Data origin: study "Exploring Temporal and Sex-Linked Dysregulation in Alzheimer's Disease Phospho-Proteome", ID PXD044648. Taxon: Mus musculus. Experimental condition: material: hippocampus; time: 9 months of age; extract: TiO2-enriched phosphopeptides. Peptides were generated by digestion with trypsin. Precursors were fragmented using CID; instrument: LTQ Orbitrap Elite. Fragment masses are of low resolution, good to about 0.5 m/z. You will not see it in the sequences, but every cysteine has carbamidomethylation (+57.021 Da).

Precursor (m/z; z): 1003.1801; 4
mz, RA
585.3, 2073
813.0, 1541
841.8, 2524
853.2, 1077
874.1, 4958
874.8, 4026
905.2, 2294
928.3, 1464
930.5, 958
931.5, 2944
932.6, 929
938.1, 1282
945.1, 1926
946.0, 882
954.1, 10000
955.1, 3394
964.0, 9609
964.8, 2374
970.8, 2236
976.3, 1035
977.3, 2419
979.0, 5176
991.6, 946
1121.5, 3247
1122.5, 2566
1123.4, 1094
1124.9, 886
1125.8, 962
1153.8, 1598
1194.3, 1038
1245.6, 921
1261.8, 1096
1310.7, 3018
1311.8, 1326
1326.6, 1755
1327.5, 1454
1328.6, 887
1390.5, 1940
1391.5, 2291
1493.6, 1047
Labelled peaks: 813.0 = y15++; 841.8 = y23+++ or y16-H3PO4++; 853.2 = b15++; 874.1 = y24+++; 928.3 = y9; 931.5 = y26+++; 964.0 = y27+++; 979.0 = prec-H3PO4++++; 1121.5 = b9; 1122.5 = b9 13C; 1124.9 = y20++; 1153.8 = y21++; 1261.8 = y23++ or y24-H3PO4++; 1310.7 = y24++; 1390.5 = b12
Top hit: FEDYLREPAPGDPGCGPEELRPPS(+79.97)PAS(+79.97)PEGPDTGQK
Confidence in the match: 75%
Also possible: FEDYLREPAPGDPGCGPEELRPPSPAS(+79.97)PEGPDT(+79.97)GQK, probability 5%; FEDYLREPAPGDPGCGPEELRPPS(+79.97)PASPEGPDT(+79.97)GQK, probability 5%
Protein: Oxidation resistance protein 1 (Oxr1, E9Q0A7); Taxon: Mus musculus; Measured neutral mass: 4008.691 Da